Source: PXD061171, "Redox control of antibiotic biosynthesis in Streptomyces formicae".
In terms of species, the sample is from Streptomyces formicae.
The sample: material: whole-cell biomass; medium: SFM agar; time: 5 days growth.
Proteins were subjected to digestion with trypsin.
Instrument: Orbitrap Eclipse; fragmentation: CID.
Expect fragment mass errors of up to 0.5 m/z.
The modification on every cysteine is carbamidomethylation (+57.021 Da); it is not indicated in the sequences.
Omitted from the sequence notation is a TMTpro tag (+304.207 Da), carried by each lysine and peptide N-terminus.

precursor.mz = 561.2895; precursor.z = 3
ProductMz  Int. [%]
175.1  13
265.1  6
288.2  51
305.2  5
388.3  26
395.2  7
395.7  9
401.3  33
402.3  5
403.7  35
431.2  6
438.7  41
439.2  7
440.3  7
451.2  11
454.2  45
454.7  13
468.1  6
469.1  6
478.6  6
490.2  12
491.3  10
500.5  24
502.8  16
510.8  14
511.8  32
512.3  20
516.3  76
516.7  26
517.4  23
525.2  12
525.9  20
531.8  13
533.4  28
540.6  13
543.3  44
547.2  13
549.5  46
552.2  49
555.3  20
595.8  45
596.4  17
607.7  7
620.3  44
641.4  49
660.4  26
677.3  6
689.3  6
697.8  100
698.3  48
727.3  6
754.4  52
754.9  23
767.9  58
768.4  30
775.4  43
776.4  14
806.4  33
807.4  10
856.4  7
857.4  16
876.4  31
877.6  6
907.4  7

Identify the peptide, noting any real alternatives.
GEEWTDCVLLR
Reliability: near certain

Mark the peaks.
175.1 y_1 +R | 288.2 y_2 +L | 401.3 y_3 +L | 500.5 y_4 +V | 660.4 y_5 +C | 775.4 y_6 +D | 388.3 y_6^2+ | 876.4 y_7 +T | 438.7 y_7^2+ | 531.8 y_8^2+ +W | 596.4 y_9^2+ +E | 620.3 b_3 +GEE | 806.4 b_4 +W | 907.4 b_5 +T | 454.2 b_5^2+ | 511.8 b_6^2+ +D | 641.4 b_8^2+ +CV | 697.8 b_9^2+ +L | 754.4 b_10^2+ +L | 502.8 b_6-H2O^2+ | 555.3 precursor-H2O^3+ | 402.3 y_3 M+1 | 776.4 y_6 M+1 | 807.4 b_4 M+1 | 877.6 y_7 M+1

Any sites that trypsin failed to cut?
Missed sites: 0.

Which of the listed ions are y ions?
y1, y2, y3, y4, y5, y6, y7, y8 and y9.

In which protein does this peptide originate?
Uncharacterized protein (KY5_6578, A0A291QJB1), residues 145 to 155.

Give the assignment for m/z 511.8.
The signal at m/z 511.8 corresponds to b_6^2+, namely the first 6 residues (GEEWTD), charge 2+.